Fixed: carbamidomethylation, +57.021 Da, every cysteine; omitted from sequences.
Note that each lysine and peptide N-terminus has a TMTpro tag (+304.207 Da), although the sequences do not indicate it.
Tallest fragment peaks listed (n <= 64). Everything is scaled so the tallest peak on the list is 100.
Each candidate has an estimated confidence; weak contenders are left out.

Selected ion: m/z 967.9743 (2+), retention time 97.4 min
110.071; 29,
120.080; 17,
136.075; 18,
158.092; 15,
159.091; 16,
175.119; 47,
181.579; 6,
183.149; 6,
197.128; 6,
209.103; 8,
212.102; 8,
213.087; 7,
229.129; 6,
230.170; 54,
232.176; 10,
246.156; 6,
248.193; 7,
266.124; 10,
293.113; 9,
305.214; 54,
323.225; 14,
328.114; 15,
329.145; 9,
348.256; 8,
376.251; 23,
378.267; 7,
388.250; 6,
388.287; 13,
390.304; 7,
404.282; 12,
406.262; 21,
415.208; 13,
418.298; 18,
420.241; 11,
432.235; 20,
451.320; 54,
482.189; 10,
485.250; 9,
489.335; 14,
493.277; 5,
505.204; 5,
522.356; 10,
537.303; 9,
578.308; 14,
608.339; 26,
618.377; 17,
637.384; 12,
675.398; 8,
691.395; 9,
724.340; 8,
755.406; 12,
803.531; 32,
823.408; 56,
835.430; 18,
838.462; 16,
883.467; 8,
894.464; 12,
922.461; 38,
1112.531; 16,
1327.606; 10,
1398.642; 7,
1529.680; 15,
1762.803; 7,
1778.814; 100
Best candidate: TMAFQNDVYEWAR, probability 99%
Monoisotopic mass: 1933.9317 Da
Backbone bonds with an ion: 10 of 12
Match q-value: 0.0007
Neutral mass: 1933.934 Da
Order not fixed by the main ion series: N6-D7, Y9-E10
Assigned peaks:
823.408  y6
305.214  tag ion
175.119  y1
608.339  b3
406.262  b1
432.235  y3
136.075  imm. Y
120.080  imm. F
159.091  imm. W
1112.531  b7
1529.680  y12
158.092  y1-NH3
415.208  y3-NH3
755.406  b4
1327.606  y10
537.303  b2
329.145  NDV internal
724.340  y5
883.467  b5
1398.642  y11
378.267  a1
246.156  y2
229.129  y2-NH3
505.204  FQND internal

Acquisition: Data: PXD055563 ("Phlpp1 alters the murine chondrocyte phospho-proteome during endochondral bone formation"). The sample was prepared from Mus musculus. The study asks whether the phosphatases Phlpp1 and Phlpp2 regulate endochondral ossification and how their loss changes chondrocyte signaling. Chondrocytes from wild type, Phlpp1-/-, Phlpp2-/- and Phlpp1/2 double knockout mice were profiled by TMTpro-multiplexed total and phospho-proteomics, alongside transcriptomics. Sample conditions: material: chondrocytes; extract: total protein (unenriched); fraction: 04. Protein cleavage by trypsin. MS used: Orbitrap Fusion Lumos.